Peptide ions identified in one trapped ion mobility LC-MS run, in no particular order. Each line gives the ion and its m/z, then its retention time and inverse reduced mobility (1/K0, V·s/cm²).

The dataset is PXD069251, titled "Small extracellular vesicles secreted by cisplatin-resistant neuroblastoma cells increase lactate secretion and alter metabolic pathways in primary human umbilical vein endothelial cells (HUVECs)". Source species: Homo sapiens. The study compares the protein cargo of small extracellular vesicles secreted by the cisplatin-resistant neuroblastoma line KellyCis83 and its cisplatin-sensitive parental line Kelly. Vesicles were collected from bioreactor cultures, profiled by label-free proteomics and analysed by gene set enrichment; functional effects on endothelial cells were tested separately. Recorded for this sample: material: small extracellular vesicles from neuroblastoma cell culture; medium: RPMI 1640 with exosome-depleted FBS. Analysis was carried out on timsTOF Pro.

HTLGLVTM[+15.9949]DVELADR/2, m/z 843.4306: 31.1 min, 1/K0 1.079
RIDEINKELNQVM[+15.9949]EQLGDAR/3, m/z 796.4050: 36.3 min, 1/K0 0.898
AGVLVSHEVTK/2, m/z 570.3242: 12.7 min, 1/K0 0.896
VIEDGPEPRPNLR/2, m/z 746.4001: 17.5 min, 1/K0 1.005
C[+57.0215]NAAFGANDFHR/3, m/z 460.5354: 17.3 min, 1/K0 0.782
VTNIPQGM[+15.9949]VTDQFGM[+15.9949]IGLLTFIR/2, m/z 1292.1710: 56.7 min, 1/K0 1.357
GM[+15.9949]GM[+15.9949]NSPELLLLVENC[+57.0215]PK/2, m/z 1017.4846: 43.8 min, 1/K0 1.159
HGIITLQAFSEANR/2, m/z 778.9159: 31.8 min, 1/K0 1.029
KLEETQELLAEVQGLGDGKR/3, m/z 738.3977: 37.5 min, 1/K0 0.985
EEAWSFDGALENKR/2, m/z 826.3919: 30.1 min, 1/K0 1.027
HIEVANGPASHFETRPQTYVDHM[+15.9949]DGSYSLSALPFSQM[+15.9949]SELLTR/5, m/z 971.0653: 39.3 min, 1/K0 1.151
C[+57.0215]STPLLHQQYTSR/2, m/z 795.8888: 16.7 min, 1/K0 1.037
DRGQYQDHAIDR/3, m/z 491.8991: 9.7 min, 1/K0 0.763
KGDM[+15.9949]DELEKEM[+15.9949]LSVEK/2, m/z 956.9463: 17.5 min, 1/K0 1.107
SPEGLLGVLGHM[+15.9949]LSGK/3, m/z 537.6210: 42.9 min, 1/K0 0.778
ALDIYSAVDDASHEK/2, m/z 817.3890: 30.8 min, 1/K0 1.112
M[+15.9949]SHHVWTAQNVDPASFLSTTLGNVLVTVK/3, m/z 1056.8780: 56.4 min, 1/K0 1.114
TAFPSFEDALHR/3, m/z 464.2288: 33.6 min, 1/K0 0.777
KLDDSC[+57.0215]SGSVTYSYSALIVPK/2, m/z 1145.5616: 35.5 min, 1/K0 1.215
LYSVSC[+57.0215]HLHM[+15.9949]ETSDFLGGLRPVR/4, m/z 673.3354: 34.1 min, 1/K0 0.937
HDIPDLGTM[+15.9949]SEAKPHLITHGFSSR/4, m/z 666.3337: 23.6 min, 1/K0 0.943
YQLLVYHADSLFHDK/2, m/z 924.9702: 35.2 min, 1/K0 1.152
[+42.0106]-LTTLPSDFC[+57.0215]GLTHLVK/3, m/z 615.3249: 49.4 min, 1/K0 0.919
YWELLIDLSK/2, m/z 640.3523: 52.4 min, 1/K0 0.944